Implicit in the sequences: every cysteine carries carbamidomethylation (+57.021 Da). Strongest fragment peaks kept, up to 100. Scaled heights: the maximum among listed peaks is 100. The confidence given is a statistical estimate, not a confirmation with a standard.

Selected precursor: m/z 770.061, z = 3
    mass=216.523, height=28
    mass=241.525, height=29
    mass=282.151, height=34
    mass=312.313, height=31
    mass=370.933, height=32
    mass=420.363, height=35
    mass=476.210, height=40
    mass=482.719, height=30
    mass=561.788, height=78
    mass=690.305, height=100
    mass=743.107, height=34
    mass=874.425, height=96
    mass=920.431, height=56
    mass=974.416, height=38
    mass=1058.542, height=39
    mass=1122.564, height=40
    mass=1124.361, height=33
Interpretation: GAPPEEVADVTIALAALVDDEGR [60%]
Precursor neutral mass: 2307.161 Da
Matched peaks: {"y4": 476.210, "y6": 690.305, "y8": 874.425, "y10": 1058.542}

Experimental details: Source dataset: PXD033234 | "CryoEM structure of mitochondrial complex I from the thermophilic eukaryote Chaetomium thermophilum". organism=Thermochaetoides thermophila. The sample: material: purified mitochondrial complex I. Protease for the digest: trypsin. Fragmentation by HCD; spectra measured on Orbitrap Fusion Lumos.